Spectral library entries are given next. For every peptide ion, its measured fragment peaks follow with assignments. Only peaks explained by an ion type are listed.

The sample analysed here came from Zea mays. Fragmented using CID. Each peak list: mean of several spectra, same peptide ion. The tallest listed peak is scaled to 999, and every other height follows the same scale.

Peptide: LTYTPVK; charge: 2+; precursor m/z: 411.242
136.075 19 Y immonium
147.114 40 y1
187.145 178 a2
197.128 22 b2-H2O
215.142 215 b2
246.180 15 y2
343.238 419 y3
402.243 127 p-H2O++
426.272 16 y4-H2O
444.287 198 y4
461.241 26 b4-H2O
589.341 199 y5-H2O
607.351 999 y5
675.369 17 b6
690.388 107 y6-H2O
708.402 980 y6
Est. probability: 0.99

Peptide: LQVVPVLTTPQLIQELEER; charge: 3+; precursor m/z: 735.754
341.215 365 b3
412.284 314 a4
433.191 209 y3
440.274 268 b4
627.829 999 y10++
636.394 370 b6
675.324 472 y5
678.350 526 y11++
749.484 208 b7
803.379 983 y6
916.464 650 y7
951.584 181 b9
1029.545 348 y8
1030.555 430 y8 13C
1254.665 404 y10
Est. probability: 0.99